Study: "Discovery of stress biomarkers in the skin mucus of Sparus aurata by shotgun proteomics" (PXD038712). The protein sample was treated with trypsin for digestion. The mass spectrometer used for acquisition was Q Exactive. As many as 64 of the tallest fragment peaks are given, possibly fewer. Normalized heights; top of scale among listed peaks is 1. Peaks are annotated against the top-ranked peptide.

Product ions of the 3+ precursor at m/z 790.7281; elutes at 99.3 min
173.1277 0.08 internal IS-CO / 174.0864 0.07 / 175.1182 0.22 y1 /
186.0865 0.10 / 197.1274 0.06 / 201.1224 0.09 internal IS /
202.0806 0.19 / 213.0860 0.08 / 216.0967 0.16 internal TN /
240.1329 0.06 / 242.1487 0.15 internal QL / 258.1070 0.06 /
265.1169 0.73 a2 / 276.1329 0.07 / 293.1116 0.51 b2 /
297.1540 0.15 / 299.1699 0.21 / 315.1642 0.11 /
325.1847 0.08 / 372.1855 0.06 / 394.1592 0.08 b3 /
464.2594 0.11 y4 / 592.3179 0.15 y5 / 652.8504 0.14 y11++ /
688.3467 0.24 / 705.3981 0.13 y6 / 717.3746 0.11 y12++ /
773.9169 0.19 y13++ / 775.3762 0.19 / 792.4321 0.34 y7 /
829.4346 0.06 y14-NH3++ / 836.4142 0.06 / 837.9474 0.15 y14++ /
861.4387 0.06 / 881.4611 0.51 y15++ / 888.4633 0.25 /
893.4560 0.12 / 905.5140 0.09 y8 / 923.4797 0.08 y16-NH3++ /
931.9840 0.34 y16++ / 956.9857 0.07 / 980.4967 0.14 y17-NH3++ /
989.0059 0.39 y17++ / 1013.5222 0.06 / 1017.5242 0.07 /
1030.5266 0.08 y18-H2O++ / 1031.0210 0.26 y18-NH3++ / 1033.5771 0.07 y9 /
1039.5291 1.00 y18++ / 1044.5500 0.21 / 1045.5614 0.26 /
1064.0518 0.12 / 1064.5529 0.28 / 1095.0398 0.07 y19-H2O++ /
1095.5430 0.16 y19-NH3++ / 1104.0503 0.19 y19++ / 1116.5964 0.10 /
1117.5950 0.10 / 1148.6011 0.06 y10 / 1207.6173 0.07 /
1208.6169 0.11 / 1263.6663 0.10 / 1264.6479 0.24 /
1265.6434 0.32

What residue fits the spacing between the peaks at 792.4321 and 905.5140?
Measured gap 113.0819 versus residue mass 113.0841: a match to leucine or isoleucine (L/I).

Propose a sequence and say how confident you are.
YETNTSQLERDQISLQAFAR (0.99)
Looks chimeric with: NSIGYGVLSPSDLEK/2 at m/z 789.90, with 202.08 = b2, 315.16 = b3, 372.19 = b4, 688.35 = y6, 775.38 = y7, 888.46 = y8, 1044.55 = y10, 1207.62 = y11